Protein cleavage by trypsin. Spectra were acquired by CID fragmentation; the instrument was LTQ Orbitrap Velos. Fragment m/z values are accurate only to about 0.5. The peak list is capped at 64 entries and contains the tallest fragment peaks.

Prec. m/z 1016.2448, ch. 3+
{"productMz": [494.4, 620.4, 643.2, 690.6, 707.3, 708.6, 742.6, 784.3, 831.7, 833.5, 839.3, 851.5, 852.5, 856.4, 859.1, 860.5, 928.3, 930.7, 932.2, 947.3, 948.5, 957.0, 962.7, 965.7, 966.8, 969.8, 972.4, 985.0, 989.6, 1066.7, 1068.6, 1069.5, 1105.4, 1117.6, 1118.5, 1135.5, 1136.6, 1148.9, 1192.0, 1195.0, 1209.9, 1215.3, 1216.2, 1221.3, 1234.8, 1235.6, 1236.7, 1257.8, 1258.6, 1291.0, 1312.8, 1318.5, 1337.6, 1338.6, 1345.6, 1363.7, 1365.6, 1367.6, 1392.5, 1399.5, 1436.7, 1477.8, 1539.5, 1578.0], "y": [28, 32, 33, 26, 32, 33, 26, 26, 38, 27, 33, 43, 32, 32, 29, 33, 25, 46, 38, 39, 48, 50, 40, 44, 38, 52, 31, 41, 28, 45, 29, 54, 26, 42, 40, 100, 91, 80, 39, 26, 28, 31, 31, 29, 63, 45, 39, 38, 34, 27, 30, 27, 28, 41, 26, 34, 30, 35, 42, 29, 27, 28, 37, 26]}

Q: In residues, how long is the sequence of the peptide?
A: It contains 27 residues.

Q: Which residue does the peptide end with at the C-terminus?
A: Lysine, symbol K.

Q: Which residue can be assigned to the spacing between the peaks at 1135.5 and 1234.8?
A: Gap 99.3: valine (V), residue mass 99.1.

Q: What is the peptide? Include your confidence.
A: MQIFVK[Label:2H(4)]TLTGK[Label:2H(4)]TITLEVEPSDTIENVK[Label:2H(4)], 0.99

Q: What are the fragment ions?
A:
707.3 y6
742.6 b20+++
833.5 b15-H2O++
957.0 b17++
962.7 y17++
965.7 b8
989.6 y9-NH3
1066.7 b9
1135.5 y10
1136.6 y10 M+1
1148.9 y21++
1221.3 b22++
1234.8 y11
1235.6 y11 M+1
1337.6 y24++
1345.6 y12-H2O
1363.7 y12
1399.5 b25++
1578.0 y14

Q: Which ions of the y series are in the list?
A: y6, y10, y11, y12, y14, y17, y21 and y24.

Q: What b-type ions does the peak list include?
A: b8, b9, b17, b20, b22 and b25.